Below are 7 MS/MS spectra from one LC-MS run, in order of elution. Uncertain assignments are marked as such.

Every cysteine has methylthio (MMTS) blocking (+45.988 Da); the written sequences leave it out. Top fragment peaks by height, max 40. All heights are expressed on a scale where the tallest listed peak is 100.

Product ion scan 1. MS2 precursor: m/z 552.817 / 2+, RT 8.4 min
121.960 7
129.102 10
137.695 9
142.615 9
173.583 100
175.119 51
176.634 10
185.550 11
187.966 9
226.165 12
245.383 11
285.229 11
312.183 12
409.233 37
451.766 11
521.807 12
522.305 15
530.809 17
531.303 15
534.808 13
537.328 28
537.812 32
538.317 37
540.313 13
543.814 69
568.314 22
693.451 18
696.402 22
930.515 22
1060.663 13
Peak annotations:
  175.119 y1 +R
  409.233 y3 +PH
  696.402 b6
  930.515 b8 +PH
  543.814 p-H2O^2
Interpretation: RIIESPPHR - toss-up, 45%; none of these - toss-up, 55%

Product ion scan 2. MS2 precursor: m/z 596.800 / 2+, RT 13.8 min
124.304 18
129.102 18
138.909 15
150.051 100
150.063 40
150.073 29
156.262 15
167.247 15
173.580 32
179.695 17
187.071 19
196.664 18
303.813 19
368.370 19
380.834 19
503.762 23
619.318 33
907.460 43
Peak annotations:
  907.460 y8
  503.762 y9^2 +V
  187.071 b2 +DA
  129.102 y1-H2O
Interpretation: DAVAM(ox)TDRLGK - toss-up, 50%; none of these - toss-up, 50%

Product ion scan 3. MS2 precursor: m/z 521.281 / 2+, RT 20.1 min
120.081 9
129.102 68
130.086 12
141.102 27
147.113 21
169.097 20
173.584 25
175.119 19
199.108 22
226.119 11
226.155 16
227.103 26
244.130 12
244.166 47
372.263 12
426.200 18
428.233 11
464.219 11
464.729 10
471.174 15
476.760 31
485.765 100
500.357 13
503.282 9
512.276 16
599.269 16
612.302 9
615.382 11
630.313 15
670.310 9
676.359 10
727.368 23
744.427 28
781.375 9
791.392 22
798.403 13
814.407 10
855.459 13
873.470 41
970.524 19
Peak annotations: -
Interpretation: unassigned

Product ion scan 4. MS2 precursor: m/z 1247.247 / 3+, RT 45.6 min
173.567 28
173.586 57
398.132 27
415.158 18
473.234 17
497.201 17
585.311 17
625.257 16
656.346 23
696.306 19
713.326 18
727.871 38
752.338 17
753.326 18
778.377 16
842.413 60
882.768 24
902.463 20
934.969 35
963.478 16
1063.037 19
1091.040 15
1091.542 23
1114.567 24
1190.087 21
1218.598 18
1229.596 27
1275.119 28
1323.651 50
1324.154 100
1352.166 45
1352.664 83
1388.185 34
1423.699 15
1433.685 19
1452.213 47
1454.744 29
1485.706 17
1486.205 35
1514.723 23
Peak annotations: -
Interpretation: none found

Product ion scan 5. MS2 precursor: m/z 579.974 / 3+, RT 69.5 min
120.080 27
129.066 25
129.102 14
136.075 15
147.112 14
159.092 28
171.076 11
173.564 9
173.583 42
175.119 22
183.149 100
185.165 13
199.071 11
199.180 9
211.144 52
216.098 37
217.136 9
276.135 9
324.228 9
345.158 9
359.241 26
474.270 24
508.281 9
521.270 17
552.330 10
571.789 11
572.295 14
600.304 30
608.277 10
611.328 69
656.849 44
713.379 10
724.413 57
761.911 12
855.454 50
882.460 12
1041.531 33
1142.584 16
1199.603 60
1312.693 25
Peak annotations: -
Interpretation: not identified

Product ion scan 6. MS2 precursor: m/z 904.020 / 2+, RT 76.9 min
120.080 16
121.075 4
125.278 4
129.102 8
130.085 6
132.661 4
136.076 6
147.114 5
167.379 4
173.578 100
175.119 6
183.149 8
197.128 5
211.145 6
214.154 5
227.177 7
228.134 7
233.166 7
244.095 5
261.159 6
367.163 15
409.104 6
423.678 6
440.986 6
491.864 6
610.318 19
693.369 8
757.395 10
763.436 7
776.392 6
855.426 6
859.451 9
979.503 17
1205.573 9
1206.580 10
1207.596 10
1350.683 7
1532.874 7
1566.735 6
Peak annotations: -
Interpretation: no confident match

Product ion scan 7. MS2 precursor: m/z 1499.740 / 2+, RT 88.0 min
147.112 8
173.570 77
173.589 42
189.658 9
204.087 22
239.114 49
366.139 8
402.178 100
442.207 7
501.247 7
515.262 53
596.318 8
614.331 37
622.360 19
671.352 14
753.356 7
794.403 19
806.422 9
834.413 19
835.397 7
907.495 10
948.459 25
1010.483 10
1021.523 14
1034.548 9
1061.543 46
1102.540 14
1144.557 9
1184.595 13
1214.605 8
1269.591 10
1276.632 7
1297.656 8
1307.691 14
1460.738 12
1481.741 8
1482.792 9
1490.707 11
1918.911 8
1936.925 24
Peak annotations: -
Interpretation: no peptide assigned
Seems to contain ions of: THYIVGYNLPSYEYLYNLGDQYALK (2+, m/z 1499.24): y1 147.112, b2 239.114, b3 402.178, b4 515.262, b5 614.331, y5 622.360, b6 671.352, y7 794.403, b7 834.413, b8 948.459, b9 1061.543, y10 1184.595, y12 1460.738, y16 1936.925

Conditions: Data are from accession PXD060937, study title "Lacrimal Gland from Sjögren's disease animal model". Source organism: Mus musculus. The study compares the lacrimal gland proteome of a mouse model of Sjögren's disease and aqueous-deficient dry eye with wild-type control mice. Lacrimal glands from 38-week-old male NOD-derived NOR/LtJ mice and age- and sex-matched BALB/c controls were analysed by label-free quantitative proteomics. Sample details: material: lacrimal gland; strain: BALB/c; health: healthy control; time: 38 weeks of age; extract: urea lysate, S-Trap tryptic digest. Cleavage enzyme: trypsin. MS instrument: Orbitrap Fusion ETD | fragmentation: HCD.